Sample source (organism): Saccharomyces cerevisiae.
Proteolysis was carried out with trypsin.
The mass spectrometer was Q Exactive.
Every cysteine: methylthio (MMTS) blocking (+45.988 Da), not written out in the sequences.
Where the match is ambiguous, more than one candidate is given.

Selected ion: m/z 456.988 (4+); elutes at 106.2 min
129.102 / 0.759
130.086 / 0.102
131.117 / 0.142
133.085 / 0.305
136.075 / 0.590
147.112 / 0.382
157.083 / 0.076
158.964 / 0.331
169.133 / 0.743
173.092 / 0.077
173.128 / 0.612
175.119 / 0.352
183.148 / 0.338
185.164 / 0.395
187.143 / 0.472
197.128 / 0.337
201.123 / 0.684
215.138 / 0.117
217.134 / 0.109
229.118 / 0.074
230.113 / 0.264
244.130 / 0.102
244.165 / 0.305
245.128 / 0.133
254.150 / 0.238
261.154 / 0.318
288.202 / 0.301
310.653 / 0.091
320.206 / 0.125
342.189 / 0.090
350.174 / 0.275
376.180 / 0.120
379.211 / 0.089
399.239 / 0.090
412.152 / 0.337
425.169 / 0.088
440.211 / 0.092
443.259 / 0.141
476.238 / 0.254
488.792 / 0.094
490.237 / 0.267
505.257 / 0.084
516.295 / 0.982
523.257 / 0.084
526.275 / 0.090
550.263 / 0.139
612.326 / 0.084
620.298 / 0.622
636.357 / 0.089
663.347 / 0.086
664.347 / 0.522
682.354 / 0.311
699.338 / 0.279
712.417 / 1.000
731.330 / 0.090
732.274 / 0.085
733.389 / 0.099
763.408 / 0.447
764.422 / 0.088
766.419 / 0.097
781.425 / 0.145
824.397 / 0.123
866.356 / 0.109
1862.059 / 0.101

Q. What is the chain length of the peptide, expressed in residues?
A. Residue count: 15.

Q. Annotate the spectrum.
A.
- 147.112: y1 +K
- 261.154: y2 +N
- 376.180: y3 +D
- 523.257: y4 +F
- 620.298: y5 +P
- 310.653: y5++
- 733.389: y6 +L
- 215.138: b2 +TL
- 612.326: b5 +M[+15.9949]HI
- 490.237: b8++ +ETH
- 129.102: y1-H2O
- 130.086: y1-NH3
- 244.130: y2-NH3
- 197.128: b2-H2O
- 824.397: b7-H2O
- 187.143: a2

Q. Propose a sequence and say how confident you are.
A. TLM[+15.9949]HIETHILPFDNK
Certainty: 0.99

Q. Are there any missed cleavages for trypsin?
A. No site was missed.

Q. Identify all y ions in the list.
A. y1, y2, y3, y4, y5 and y6.

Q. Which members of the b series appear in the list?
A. b2, b5 and b8.

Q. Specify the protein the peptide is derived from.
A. Protein MAK11 (MAK11, P20484), residues 237 to 251.